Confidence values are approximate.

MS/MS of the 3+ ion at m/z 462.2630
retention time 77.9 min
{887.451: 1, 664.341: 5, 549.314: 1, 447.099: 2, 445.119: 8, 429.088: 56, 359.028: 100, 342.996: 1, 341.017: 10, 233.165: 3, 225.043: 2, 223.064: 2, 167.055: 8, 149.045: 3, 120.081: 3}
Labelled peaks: y7 at 887.45; F immonium at 120.08
Interpretation: ITAVIPHFPYAR
Estimated probability: 0.60
Precursor neutral mass: 1383.767 Da

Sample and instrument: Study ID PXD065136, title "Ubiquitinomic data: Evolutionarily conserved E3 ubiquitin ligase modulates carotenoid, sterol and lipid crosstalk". Taxonomy: Phaffia rhodozyma. The study asks how the E3 ubiquitin ligase PTR1 regulates carotenoid, sterol and lipid metabolism in the astaxanthin-producing yeast Xanthophyllomyces dendrorhous. Ubiquitinated peptides from wild-type strain CBS 6938 cells were compared with those from a PTR1-disrupted mutant. Digestion of the proteins employed trypsin. Instrument used: Q Exactive HF-X. Fragmentation used: HCD.